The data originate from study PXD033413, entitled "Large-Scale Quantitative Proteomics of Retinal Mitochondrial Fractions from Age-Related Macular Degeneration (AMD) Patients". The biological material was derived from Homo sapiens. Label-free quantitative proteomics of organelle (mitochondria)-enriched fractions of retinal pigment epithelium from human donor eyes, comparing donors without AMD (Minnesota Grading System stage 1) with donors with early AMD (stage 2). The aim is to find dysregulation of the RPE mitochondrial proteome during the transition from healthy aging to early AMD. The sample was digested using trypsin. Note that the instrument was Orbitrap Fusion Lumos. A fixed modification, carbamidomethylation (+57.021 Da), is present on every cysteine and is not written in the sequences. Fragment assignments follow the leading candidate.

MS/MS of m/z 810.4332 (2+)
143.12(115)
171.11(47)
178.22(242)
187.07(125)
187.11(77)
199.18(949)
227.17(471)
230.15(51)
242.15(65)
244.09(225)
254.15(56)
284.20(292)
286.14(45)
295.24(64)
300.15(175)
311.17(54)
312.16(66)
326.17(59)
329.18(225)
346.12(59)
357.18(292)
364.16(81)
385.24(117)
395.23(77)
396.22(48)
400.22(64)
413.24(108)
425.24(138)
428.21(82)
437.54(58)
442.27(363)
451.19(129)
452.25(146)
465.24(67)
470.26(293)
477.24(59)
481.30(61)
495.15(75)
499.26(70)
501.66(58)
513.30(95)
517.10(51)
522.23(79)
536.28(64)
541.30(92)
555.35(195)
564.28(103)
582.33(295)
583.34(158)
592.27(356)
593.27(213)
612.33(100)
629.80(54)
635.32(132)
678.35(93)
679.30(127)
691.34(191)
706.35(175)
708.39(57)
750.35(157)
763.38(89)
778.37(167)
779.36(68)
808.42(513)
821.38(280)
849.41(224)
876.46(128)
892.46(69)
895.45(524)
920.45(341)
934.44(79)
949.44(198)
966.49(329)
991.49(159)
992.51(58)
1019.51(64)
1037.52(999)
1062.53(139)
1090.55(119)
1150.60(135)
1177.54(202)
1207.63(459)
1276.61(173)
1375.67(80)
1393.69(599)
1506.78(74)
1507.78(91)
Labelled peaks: y5 582.33, y7 808.42, y8 895.45, y9 966.49, y10 1037.52, y11 1150.60, y12 1207.63, y14 1393.69, y15 1506.78, b2 227.17, b3 284.20, b4 413.24, b5 470.26, b6 583.34, y10-H2O 1019.51, y14-H2O 1375.67, b4-H2O 395.23, b5-H2O 452.25, a2 199.18, a4 385.24, a5 442.27, a6 555.35, internal LG-CO 143.12, internal LG 171.11, internal GE 187.07, internal GIA 242.15, internal GEG 244.09, internal LGE 300.15, internal LGEG 357.18, internal PEH 364.16, internal SPEH 451.19, internal HIDV 465.24, internal PEHI 477.24, internal PEHID 592.27, internal PEHIDV 691.34, y15 13C 1507.78
Assignment: ILGEGIAASPEHIDVV - secure
Chemical formula: C72H118N18O24
Intensity explained: 62%
Protein's organism: Homo sapiens
Neutral mass: 1618.852 Da
Cleavage: one end was not made by the enzyme
Order not fixed by the main ion series: P10-E11, H12-V16